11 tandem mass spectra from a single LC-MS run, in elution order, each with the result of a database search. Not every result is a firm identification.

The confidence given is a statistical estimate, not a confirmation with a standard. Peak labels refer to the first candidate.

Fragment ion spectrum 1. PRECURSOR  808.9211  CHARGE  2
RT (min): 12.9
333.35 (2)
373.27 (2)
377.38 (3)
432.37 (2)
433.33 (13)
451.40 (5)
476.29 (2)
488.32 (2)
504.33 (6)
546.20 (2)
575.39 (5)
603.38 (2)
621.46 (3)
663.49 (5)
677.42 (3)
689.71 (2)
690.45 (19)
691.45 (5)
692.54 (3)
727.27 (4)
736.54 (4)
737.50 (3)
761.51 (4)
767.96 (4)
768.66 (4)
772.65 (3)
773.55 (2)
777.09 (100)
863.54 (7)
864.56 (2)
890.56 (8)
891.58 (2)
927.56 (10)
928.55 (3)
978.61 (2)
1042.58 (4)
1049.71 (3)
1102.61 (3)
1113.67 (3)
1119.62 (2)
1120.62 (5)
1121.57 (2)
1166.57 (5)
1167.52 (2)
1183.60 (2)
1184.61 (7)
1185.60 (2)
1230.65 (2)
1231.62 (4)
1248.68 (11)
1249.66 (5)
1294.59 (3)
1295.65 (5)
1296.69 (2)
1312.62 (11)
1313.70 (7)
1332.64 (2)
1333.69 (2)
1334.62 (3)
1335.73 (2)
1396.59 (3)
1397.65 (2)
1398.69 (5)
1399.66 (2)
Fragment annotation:
433.33 b1+
451.40 y1+
504.33 b2+
575.39 b3+
690.45 b4+
691.45 b4+ 13C
761.51 b5+
890.56 b6+
891.58 b6+ 13C
927.56 y5+
928.55 y5+ 13C
1042.58 y6+
1113.67 y7+
1166.57 b8+
1184.61 y8+
1185.60 y8+ 13C
Suggested sequence: [iTRAQ8plex]-QAADAEM[Oxidation]EK[iTRAQ8plex]
Posterior probability: 0.99
Chemical formula: C53[13C]14H113N17[15N]2O24S
Cleavages seen: 7 of 8
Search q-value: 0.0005

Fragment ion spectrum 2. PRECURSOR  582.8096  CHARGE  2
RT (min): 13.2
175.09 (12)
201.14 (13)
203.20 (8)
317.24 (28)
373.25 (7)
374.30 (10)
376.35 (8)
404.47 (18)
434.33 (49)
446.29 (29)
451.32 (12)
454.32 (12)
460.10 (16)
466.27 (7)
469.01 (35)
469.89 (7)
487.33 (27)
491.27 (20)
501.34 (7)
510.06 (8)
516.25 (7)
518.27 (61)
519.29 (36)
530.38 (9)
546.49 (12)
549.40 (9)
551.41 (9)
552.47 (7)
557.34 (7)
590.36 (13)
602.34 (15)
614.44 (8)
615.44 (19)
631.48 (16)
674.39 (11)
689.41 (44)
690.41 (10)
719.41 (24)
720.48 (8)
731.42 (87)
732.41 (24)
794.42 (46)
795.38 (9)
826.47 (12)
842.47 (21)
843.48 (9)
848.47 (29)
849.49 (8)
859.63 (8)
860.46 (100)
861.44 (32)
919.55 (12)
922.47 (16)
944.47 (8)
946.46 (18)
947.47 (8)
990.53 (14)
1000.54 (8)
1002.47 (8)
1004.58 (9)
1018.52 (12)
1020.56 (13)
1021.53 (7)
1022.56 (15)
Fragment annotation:
175.09 y1+
317.24 y3+
434.33 b1+
446.29 y4+
491.27 b2+
557.34 y5-H2O+
590.36 b3+
674.39 y6+
719.41 b4+
720.48 b4+ 13C
731.42 y7+
732.41 y7+ 13C
848.47 b5+
849.49 b5+ 13C
919.55 b6+
990.53 b7+
Suggested sequence: [iTRAQ8plex]-EGVEEAAR
Posterior probability: 0.99
Chemical formula: C41[13C]7H81N14[15N]O18
Cleavages seen: 7 of 7
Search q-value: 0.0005

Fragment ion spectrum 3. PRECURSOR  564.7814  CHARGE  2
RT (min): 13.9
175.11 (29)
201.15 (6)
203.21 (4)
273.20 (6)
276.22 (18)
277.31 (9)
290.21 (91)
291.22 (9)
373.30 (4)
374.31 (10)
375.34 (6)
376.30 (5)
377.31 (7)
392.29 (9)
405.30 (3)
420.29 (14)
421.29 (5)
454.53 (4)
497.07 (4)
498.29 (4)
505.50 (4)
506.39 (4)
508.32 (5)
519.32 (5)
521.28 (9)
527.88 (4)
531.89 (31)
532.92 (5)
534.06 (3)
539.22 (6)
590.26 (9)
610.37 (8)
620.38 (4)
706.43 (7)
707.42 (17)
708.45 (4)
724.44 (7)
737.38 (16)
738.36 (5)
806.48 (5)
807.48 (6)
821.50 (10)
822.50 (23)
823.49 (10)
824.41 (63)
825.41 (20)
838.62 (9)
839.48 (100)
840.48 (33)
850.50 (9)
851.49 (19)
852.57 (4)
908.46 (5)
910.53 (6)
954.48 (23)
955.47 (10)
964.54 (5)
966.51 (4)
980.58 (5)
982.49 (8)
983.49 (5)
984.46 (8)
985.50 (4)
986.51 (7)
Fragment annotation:
175.11 y1+
273.20 y2-NH3+
290.21 y2+
392.29 b1+
405.30 y3+
519.32 y4+
521.28 b2-H2O+
539.22 b2+
590.26 y5+
610.37 b3+
706.43 b4-H2O+
707.42 b4-NH3+
708.45 b4-NH3+ 13C
724.44 b4+
737.38 y6+
738.36 y6+ 13C
821.50 b5-H2O+
822.50 b5-NH3+
823.49 b5-NH3+ 13C
839.48 b5+
840.48 b5+ 13C
954.48 b6+
955.47 b6+ 13C
Suggested sequence: [iTRAQ8plex]-SFANDDR
Posterior probability: 0.99
Chemical formula: C40[13C]7H73N14[15N]O17
Cleavages seen: 6 of 6
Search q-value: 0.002

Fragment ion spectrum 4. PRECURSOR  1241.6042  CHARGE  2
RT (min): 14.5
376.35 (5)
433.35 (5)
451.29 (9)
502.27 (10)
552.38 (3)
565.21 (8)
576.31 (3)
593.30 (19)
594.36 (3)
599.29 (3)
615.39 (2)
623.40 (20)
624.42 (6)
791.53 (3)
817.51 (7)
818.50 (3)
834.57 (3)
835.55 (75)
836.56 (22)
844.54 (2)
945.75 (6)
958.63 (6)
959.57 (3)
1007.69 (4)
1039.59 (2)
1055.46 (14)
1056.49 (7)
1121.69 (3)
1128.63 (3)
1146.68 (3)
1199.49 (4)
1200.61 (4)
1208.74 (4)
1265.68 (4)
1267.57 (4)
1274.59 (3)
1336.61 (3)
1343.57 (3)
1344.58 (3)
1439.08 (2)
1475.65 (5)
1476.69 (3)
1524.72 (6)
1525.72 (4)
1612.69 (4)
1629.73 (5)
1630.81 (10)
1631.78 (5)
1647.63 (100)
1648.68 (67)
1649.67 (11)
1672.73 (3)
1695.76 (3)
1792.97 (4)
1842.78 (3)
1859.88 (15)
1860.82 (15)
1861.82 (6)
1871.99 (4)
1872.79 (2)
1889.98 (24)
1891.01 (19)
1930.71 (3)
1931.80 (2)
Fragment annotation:
376.35 b1+
451.29 y1+
552.38 y2+
565.21 a3+
576.31 b3-NH3+
593.30 b3+
594.36 b3+ 13C
623.40 y3+
624.42 y3+ 13C
817.51 y5-H2O+
835.55 y5+
836.56 y5+ 13C
844.54 b6+
958.63 b7+
959.57 b7+ 13C
1007.69 y7+
1121.69 y8+
1128.63 b9-H2O+
1146.68 b9+
1200.61 b10-NH3+
1208.74 y9+
1265.68 y10+
1274.59 b11+
1336.61 y11+
1343.57 b12-H2O+
1475.65 b13+
1476.69 b13+ 13C
1524.72 y13+
1525.72 y13+ 13C
1629.73 b15-H2O+
1630.81 b15-NH3+
1631.78 b15-NH3+ 13C
1647.63 b15+
1648.68 b15+ 13C
1695.76 y15+
1792.97 y16+
1842.78 b17-NH3+
1859.88 b17+
1860.82 b17+ 13C
1871.99 y17-H2O+
1889.98 y17+
1891.01 y17+ 13C
Suggested sequence: [iTRAQ8plex]-AGC[Carbamidomethyl]PPGNSTAGSNGDPDATK[iTRAQ8plex]
Posterior probability: 0.99
Chemical formula: C87[13C]14H164N30[15N]2O38S
Cleavages seen: 15 of 19
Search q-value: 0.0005

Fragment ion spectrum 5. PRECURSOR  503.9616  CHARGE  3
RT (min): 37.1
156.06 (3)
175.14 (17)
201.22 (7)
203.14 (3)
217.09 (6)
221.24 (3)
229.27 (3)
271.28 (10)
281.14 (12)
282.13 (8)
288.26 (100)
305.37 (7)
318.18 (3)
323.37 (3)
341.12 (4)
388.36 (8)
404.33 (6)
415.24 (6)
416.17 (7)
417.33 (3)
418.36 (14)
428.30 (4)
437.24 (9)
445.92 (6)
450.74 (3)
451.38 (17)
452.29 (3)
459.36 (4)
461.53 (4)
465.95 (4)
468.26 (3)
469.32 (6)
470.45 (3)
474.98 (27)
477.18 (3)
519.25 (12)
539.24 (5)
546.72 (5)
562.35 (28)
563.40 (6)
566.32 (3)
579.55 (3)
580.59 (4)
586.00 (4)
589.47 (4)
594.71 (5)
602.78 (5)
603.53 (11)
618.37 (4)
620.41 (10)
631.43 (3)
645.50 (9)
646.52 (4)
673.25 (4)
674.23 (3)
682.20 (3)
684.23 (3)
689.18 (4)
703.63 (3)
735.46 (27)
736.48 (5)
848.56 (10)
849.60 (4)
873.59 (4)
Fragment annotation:
175.14 y1+
341.12 y5++
566.32 y4+
645.50 b4+
646.52 b4+ 13C
Suggested sequence: [iTRAQ8plex]-AAVVLADLMFR
Posterior probability: 0.70

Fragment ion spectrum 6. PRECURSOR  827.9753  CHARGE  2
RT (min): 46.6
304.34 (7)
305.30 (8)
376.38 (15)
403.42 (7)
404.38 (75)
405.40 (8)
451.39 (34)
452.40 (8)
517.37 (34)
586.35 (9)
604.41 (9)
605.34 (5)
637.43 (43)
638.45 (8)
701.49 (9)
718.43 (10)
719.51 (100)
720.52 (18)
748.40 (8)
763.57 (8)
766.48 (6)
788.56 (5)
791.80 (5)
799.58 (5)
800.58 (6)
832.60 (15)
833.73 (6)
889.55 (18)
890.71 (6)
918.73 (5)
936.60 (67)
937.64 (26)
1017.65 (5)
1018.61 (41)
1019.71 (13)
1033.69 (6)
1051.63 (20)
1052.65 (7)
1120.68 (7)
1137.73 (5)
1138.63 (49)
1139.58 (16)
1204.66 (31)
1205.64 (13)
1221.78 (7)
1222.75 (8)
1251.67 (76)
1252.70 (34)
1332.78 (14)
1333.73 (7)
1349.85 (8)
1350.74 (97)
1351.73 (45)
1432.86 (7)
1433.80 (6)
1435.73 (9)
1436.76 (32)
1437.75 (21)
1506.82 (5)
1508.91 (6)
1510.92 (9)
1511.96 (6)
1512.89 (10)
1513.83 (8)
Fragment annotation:
376.38 a1+
403.42 y5-H2O++
404.38 b1+
405.40 b1+ 13C
451.39 y1+
452.40 y1+ 13C
517.37 b2+
586.35 b3-H2O+
604.41 b3+
637.43 y3+
638.45 y3+ 13C
701.49 b4-H2O+
719.51 b4+
720.52 b4+ 13C
748.40 y4-H2O+
766.48 y4+
832.60 b5+
833.73 b5+ 13C
889.55 b6+
890.71 b6+ 13C
936.60 y6+
937.64 y6+ 13C
1018.61 b7+
1019.71 b7+ 13C
1033.69 y7-H2O+
1051.63 y7+
1052.65 y7+ 13C
1120.68 y8-H2O+
1138.63 y8+
1139.58 y8+ 13C
1204.66 b9+
1205.64 b9+ 13C
1251.67 y9+
1252.70 y9+ 13C
Suggested sequence: [iTRAQ8plex]-VLSDLGEGEK[iTRAQ8plex]
Posterior probability: 0.99
Chemical formula: C58[13C]14H123N17[15N]2O24
Cleavages seen: 8 of 9
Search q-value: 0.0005

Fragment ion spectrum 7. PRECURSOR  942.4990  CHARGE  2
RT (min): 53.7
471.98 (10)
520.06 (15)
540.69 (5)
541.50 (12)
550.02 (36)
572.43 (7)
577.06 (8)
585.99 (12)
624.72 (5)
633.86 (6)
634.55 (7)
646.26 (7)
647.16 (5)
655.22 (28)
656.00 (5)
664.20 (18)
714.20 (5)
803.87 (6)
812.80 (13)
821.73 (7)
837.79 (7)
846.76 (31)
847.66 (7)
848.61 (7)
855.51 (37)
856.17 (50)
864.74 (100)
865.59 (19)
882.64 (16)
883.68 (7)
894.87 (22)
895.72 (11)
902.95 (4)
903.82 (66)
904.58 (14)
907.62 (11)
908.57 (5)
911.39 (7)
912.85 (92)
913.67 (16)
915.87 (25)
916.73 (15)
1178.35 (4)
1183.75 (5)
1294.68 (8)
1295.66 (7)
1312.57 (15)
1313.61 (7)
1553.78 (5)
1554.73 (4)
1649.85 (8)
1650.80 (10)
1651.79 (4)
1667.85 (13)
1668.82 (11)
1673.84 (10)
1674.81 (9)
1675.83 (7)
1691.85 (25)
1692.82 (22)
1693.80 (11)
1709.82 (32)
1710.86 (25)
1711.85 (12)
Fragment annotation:
471.98 y7++ or b8++
550.02 y8++
572.43 y4+
664.20 y10++
821.73 y13++
855.51 b14++
1183.75 b10+
1294.68 b11-H2O+
1312.57 b11+
1313.61 b11+ 13C
1553.78 b13+
1554.73 b13+ 13C
1691.85 b14-H2O+
1709.82 b14+
1710.86 b14+ 13C
Suggested sequence: [Acetyl]-AEISDLDRQIEQLRR
Posterior probability: 0.99
Chemical formula: C78H134N26O28
Cleavages seen: 7 of 14
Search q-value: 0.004

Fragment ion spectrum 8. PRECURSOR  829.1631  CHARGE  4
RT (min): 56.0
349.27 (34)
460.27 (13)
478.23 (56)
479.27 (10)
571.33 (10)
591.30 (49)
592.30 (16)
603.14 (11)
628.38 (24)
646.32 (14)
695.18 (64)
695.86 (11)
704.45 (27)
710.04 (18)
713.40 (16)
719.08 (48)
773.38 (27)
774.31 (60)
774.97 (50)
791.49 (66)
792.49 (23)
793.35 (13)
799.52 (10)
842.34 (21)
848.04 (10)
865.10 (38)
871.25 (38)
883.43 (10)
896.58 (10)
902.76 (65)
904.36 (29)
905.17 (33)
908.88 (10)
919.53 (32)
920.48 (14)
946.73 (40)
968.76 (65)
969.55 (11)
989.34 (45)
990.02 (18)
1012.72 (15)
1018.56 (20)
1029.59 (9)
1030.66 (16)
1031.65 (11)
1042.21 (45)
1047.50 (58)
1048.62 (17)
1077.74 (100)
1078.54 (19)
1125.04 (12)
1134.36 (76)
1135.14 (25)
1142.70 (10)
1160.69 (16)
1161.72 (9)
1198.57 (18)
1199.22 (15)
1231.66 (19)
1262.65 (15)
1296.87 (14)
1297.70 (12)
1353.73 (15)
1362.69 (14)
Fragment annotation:
349.27 y3+
460.27 y4-H2O+ or y8++
478.23 y4+
479.27 y4+ 13C
591.30 y5+
592.30 y5+ 13C
628.38 b8++
704.45 y6+
710.04 b9++
774.31 b10++
791.49 y7+
792.49 y7+ 13C
896.58 b5+
904.36 b12++
919.53 y8+
920.48 y8+ 13C
968.76 b13++
1029.59 y9-H2O+
1042.21 b14++
1047.50 y9+
1048.62 y9+ 13C
1077.74 b15++
1125.04 b16-H2O++
1134.36 b16++
1142.70 y10-H2O+
1160.69 y10+
1161.72 y10+ 13C
1231.66 y11+
1296.87 b19-H2O++
Suggested sequence: [iTRAQ8plex]-NVHLQDEDYEIM[Oxidation]QFAIQQSLLESSR
Posterior probability: 0.99
Chemical formula: C136[13C]7H225N38[15N]O49S
Cleavages seen: 15 of 24
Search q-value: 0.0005

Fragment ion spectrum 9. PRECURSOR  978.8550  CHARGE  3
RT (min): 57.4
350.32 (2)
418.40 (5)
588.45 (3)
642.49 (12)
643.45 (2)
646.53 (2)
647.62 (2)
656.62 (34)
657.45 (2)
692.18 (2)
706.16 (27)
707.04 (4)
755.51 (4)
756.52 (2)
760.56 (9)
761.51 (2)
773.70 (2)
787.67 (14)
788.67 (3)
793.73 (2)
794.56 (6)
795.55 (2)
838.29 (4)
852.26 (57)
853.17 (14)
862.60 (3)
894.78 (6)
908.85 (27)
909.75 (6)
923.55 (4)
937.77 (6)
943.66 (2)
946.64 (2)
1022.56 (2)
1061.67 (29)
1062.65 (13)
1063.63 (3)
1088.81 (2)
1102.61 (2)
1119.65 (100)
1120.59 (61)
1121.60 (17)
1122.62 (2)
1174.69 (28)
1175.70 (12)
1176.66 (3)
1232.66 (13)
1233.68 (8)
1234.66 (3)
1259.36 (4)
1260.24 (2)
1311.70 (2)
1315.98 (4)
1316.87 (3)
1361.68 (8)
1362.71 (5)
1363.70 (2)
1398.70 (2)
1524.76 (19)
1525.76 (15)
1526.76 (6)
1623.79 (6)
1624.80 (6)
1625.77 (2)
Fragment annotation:
418.40 b1+
588.45 b3+
656.62 b10++
706.16 b11++
760.56 b5+
761.51 b5+ 13C
787.67 b12++
794.56 y6+
795.55 y6+ 13C
852.26 b13++
908.85 b14++
923.55 y7+
937.77 y15++
946.64 b7+
1022.56 y8+
1061.67 b8+
1062.65 b8+ 13C
1102.61 y9-NH3+
1119.65 y9+
1120.59 y9+ 13C
1174.69 b9+
1175.70 b9+ 13C
1232.66 y10+
1233.68 y10+ 13C
1259.36 y22++
1311.70 b10+
1361.68 y11+
1362.71 y11+ 13C
1524.76 y12+
1525.76 y12+ 13C
1623.79 y13+
1624.80 y13+ 13C
Suggested sequence: [iTRAQ8plex]-LGLGDSVDLHVYEIPVEYQTVQR
Posterior probability: 0.99
Chemical formula: C125[13C]7H208N33[15N]O41
Cleavages seen: 14 of 22
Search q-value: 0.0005

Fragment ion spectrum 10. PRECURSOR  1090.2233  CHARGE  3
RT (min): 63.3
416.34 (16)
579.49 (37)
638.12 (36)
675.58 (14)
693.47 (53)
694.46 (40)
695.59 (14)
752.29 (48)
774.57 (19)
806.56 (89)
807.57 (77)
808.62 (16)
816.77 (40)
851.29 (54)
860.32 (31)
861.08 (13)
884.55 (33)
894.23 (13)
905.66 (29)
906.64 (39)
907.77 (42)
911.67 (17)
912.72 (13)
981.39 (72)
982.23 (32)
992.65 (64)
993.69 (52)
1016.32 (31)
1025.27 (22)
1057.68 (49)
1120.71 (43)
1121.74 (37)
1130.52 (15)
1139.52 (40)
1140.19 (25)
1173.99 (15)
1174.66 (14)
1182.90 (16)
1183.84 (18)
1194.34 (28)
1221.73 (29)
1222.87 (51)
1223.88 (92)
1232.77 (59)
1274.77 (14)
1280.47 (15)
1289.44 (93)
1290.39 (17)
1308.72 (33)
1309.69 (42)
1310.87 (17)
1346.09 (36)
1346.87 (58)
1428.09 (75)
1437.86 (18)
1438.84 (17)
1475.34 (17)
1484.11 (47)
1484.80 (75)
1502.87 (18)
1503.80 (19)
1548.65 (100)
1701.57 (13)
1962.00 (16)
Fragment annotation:
416.34 y3+
579.49 y4+
638.12 b8++
675.58 b3+
693.47 y5+
752.29 b10++
774.57 b4+
806.56 y6+
816.77 b11++
860.32 b12++
905.66 y7+
907.77 b13-H2O++
911.67 b5+
981.39 b14++
992.65 y8+
993.69 y8+ 13C
1120.71 y9+
1121.74 y9+ 13C
1130.52 b17-H2O++ or b17-NH3++
1139.52 b17++
1182.90 b18++
1221.73 y10+
1274.77 b8+
1308.72 y11+
1346.09 b21++
1437.86 y12+
1438.84 y12+ 13C
1484.11 b23++
1484.80 b10-H2O+
1502.87 b10+
1503.80 b10+ 13C
Suggested sequence: [iTRAQ8plex]-LEQVHFSELDESLESTQSVLNYLQR
Posterior probability: 0.99
Chemical formula: C136[13C]7H226N37[15N]O49
Cleavages seen: 18 of 24
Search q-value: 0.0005

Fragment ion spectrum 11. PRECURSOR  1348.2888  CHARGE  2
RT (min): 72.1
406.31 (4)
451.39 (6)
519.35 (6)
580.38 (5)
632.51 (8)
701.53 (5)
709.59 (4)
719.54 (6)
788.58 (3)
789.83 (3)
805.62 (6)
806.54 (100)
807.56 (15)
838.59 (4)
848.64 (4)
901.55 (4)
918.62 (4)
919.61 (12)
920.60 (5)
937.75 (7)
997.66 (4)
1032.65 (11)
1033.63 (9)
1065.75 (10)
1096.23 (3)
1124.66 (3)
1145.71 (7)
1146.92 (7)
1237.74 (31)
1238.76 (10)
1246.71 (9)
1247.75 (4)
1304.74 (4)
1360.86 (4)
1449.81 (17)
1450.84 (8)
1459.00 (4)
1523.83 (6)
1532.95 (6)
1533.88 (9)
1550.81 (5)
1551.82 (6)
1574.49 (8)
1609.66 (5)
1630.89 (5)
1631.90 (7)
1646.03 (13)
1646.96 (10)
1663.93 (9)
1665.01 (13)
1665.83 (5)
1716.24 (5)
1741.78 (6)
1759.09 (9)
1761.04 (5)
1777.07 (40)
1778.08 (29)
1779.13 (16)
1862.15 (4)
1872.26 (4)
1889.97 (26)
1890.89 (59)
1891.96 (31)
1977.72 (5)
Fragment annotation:
406.31 b1+
451.39 y1+
519.35 b2+
580.38 y2+
632.51 b3+
701.53 b4-H2O+
709.59 y3+
719.54 b4+
788.58 y4-H2O+
806.54 y4+
807.56 y4+ 13C
838.59 a5+
848.64 b5-H2O+
901.55 y5-H2O+
919.61 y5+ or b6-H2O+
937.75 b6+
1032.65 y6+
1033.63 y6+ 13C
1065.75 b7+
1145.71 y7+
1237.74 b9+
1238.76 b9+ 13C
1246.71 y8+
1247.75 y8+ 13C
1449.81 b11+
1450.84 b11+ 13C
1459.00 y10+
1532.95 b12-H2O+
1533.88 b12-NH3+
1550.81 b12+
1630.89 y12+
1646.03 b13-H2O+
1663.93 b13+
1759.09 y13+
1777.07 b14+
1778.08 b14+ 13C
1862.15 a15+
1872.26 b15-H2O+
1889.97 b15+
Suggested sequence: [iTRAQ8plex]-TLLSFAQGDVLTLLIPEEK[iTRAQ8plex]
Posterior probability: 0.99
Chemical formula: C110[13C]14H207N27[15N]2O36
Cleavages seen: 15 of 18
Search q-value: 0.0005

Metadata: The sample analysed here came from Rattus rattus. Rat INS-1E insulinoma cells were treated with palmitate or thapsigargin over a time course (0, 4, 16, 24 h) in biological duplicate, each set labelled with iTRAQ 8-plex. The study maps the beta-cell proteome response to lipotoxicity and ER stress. Sample details: material: INS-1E insulinoma cells; strain: INS-1E. The proteins had been digested by trypsin. Instrument and fragmentation method: LTQ Orbitrap Velos, CID. The fragment scans are low resolution (about ±0.5 m/z).